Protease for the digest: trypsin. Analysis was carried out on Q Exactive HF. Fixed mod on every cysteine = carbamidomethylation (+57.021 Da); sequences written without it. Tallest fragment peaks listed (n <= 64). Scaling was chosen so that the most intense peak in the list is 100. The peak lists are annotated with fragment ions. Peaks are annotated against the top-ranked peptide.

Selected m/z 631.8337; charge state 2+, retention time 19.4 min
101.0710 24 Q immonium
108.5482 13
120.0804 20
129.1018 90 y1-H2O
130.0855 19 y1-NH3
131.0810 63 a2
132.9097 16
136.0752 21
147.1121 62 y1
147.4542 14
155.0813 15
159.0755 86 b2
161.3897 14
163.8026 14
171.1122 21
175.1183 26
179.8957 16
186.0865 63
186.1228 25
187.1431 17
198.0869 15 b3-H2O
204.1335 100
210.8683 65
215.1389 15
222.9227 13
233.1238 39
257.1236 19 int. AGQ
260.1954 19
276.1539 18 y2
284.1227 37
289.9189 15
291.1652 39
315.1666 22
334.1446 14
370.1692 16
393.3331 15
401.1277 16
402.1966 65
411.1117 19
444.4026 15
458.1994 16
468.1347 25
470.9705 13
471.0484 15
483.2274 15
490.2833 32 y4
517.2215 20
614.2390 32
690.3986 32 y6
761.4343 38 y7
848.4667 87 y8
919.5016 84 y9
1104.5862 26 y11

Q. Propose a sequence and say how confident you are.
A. {"SAGQASATVTIEK": "99%"}

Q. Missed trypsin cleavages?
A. None were missed.

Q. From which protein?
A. Fasciclin-2-like isoform X1 (LOC116302270, A0A6P8ILU3, Actinia tenebrosa), residues 296 to 308.